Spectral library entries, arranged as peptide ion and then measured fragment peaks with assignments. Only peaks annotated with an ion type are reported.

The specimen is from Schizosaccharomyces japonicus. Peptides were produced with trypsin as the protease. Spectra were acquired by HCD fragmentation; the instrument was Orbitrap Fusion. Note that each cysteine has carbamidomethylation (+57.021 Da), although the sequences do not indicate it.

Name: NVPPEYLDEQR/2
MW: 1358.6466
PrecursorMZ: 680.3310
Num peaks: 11
136.074 2 imm(Y)
186.123 11 a2
214.119 4 b2
303.176 5 y2
432.220 4 y3
525.248 8 y8++
573.775 100 y9++
823.401 6 y6
952.435 5 y7
1049.495 16 y8
1146.537 17 y9
Posterior probability: 0.99

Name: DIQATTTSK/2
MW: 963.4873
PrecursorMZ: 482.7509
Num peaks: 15
101.071 5 imm(Q)
201.125 100 a2
229.119 15 b2
234.146 8 y2
335.195 15 y3
357.178 6 b3
359.693 32 y7-H2O++
418.235 5 y4-H2O
436.242 11 y4
537.294 28 y5
590.319 6 y6-H2O
608.330 64 y6
718.377 24 y7-H2O
719.364 60 y7-NH3
736.390 63 y7
Posterior probability: 0.99

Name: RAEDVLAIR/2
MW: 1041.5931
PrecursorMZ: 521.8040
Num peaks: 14
175.118 30 y1
271.174 8 y2-NH3
342.214 8 y3-NH3
472.214 78 b4
513.292 100 precursor-NH3++
571.393 85 y5
684.366 22 b6
686.418 12 y6
738.370 11 b7-NH3
755.406 62 b7
815.460 20 y7
840.494 19 a8
868.487 50 b8
886.501 24 y8
Posterior probability: 0.99

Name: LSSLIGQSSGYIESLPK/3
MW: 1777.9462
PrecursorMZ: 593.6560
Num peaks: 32
101.070 5 imm(Q)
136.075 31 imm(Y)
173.128 16 a2
186.088 11 internal GQ
201.123 23 b2
226.155 12 y2-H2O
244.165 68 y2
270.144 33 b3-H2O
273.122 9 internal GQS
288.154 12 b3
343.708 8 y6++
357.248 9 y3
373.244 16 a4
383.230 26 b4-H2O
401.239 33 b4
444.282 23 y4
486.329 15 a5
496.315 9 b5-H2O
514.324 29 b5
555.314 11 y5-H2O
573.325 89 y5
595.807 9 y11-H2O++
686.409 100 y6
699.407 14 b7
849.475 33 y7
906.495 74 y8
912.484 10 b10-H2O
975.512 7 y9-H2O
993.523 39 y9
1080.557 45 y10
1247.623 7 y12-H2O
1265.638 16 y12
Posterior probability: 0.99

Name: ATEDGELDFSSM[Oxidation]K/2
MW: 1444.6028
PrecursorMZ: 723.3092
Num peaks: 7
615.283 76 y5
730.310 93 y6
843.391 100 y7
965.458 42 y9-CH4SO
1029.452 69 y9
1144.485 58 y10
1273.521 54 y11
Posterior probability: 0.99